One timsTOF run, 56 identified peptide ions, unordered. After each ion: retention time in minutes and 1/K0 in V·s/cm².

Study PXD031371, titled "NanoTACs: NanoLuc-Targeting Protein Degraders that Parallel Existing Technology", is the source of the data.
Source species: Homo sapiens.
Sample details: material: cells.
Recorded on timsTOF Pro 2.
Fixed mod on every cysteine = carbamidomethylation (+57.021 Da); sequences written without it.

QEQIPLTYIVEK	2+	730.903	85.9	0.985
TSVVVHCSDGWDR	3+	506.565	47.3	0.749
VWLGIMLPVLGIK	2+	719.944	114.7	0.997
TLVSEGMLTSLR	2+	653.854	85.3	0.914
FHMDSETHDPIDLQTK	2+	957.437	62.2	1.112
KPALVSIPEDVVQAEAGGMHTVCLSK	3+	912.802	94.7	1.113
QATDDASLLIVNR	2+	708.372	71.2	0.973
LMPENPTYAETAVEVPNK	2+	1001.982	76.6	1.142
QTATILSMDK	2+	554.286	56.0	0.856
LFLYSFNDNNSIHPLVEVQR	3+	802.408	97.1	0.919
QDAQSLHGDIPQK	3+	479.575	39.5	0.831
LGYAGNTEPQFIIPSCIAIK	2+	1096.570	100.6	1.202
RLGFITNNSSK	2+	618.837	41.6	0.917
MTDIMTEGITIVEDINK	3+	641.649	110.3	0.899
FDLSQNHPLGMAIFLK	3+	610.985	98.7	0.816
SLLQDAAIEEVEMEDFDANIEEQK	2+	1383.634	109.4	1.350
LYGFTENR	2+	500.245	53.7	0.815
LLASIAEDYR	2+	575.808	68.8	0.886
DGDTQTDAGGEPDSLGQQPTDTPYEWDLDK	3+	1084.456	92.1	1.019
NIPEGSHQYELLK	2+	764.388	56.7	1.028
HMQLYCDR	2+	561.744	37.0	0.848
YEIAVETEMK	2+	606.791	64.6	0.900
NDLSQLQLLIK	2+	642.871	94.6	0.938
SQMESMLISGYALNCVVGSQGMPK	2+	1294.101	102.7	1.296
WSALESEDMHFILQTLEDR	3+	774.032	109.3	0.901
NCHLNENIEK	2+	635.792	14.4	0.902
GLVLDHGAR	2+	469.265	35.5	0.835
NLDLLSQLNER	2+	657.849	88.2	0.944
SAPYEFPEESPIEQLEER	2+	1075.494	95.5	1.152
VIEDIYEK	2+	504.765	51.2	0.831
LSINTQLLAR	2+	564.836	75.9	0.873
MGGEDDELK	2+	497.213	36.6	0.825
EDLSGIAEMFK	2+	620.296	96.6	0.910
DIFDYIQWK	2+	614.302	104.9	0.898
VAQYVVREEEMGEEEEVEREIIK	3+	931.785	85.9	1.094
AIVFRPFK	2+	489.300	61.0	0.832
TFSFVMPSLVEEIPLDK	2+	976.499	111.5	1.145
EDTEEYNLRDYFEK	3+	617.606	77.9	0.851
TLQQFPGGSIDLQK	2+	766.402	75.5	1.007
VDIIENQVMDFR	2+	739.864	90.2	0.992
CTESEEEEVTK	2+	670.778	15.0	0.901
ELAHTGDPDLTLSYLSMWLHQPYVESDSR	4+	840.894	109.2	1.052
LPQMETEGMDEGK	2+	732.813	57.1	0.979
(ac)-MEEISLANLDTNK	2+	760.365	99.0	1.045
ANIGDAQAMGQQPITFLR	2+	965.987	89.9	1.139
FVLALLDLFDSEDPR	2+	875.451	116.6	1.092
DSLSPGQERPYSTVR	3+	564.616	47.7	0.802
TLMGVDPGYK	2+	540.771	59.5	0.825
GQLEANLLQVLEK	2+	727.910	99.4	0.999
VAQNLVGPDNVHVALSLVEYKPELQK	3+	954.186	95.2	1.109
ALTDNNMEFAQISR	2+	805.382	75.2	1.015
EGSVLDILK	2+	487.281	85.9	0.802
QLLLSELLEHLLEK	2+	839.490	115.7	1.107
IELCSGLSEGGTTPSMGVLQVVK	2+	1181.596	97.2	1.251
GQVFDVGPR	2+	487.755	54.1	0.788
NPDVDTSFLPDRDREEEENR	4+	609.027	60.8	0.826